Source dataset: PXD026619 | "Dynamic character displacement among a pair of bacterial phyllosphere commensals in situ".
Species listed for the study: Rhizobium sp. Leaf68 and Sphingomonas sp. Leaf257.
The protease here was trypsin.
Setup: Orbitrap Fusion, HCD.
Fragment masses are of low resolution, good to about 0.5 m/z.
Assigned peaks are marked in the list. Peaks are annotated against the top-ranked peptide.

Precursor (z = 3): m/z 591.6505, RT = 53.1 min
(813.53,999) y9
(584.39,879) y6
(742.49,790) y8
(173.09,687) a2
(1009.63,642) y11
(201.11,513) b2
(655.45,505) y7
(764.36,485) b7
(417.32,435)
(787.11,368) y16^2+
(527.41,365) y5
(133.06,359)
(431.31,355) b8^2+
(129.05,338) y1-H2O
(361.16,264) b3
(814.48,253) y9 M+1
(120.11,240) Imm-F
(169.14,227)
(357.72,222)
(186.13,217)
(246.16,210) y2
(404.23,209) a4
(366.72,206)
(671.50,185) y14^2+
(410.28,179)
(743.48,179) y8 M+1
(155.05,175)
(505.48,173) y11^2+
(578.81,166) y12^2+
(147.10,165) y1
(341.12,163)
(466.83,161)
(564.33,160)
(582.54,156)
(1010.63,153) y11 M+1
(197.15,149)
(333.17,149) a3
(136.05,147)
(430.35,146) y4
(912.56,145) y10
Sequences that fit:
1. AEC(cam)AGKFPVASAGPAIVK (confidence 0.99)
Formula: C79H129N21O23S
Monoisotopic mass: 1771.9291 Da
Mass error: +0.3 ppm
Matched intensity: 76%
Measured neutral mass: 1771.930 Da
Stretches of unproven order: A1-E2, G5-K6, A15-I16